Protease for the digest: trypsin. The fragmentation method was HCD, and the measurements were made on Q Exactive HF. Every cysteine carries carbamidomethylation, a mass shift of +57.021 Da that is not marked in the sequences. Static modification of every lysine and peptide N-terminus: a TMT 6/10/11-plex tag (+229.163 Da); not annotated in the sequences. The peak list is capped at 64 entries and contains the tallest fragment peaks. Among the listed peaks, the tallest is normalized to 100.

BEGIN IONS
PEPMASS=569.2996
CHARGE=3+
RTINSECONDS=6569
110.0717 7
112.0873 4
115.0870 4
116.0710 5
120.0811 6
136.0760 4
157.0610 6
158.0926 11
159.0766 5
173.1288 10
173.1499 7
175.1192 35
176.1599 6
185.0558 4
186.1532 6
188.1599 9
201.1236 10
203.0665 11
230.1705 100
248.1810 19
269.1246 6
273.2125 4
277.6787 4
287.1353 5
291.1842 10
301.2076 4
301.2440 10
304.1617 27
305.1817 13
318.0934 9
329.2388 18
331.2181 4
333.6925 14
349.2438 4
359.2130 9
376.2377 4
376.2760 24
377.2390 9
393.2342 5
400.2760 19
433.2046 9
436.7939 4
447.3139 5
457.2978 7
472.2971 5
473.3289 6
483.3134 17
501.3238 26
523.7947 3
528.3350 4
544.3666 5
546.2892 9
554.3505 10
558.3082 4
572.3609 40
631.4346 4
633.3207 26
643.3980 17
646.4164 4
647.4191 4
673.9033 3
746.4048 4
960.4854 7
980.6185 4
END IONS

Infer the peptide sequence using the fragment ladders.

Since the precursor at m/z 569.2996 has charge 3+, its neutral mass is 1704.877 Da.

The y ions, taken from the C-terminus, build up from water plus a proton (19.018):
y1 175.1192: +156.1014 = R
y2 304.1617: +129.0425 = E
y3 433.2046: +129.0429 = E
y4 546.2892: +113.0846 = L/I
y5 633.3207: +87.0315 = S
y6 746.4048: +113.0841 = L/I
How far from the last y ion to MH+? 959.48 = a gap (residues unknown)

We read the b series from the N-terminus, starting from a proton (1.007):
b1 329.2388: +328.2315 = V with the terminal +229.16
b2 400.2760: +71.0372 = A
b3 501.3238: +101.0478 = T
b4 572.3609: +71.0371 = A
b5 643.3980: +71.0371 = A
b(n) 960.4854: +317.0874 = a gap (residues unknown)

Reading, N- to C-terminus: VATAA{317.0874}LSLEER (unresolved stretches are given as masses). I and L are not distinguished.

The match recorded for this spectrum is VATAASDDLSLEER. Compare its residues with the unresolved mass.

317.0874 = SDD (calculated 317.086)
Whole peptide: calculated 1704.873 Da, measured 1704.877.

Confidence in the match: firm
Explained peaks:
- y1, 175.12
- y2, 304.16
- y3, 433.20
- y4, 546.29
- y5, 633.32
- y6, 746.40
- b1, 329.24
- b2, 400.28
- b3, 501.32
- b4, 572.36
- b5, 643.40
- b8, 960.49
- y1-NH3, 158.09
- y2-NH3, 287.14
- b3-H2O, 483.31
- b4-H2O, 554.35
- a1, 301.24
- a3, 473.33
- a4, 544.37
- int(AS), 159.08
- int(LS-CO), 173.13
- int(SD-H2O), 185.06
- int(LS), 201.12
- int(SD), 203.07
- int(SDD), 318.09
- R-NH3 immonium, 112.09
- cleaved tag, 230.17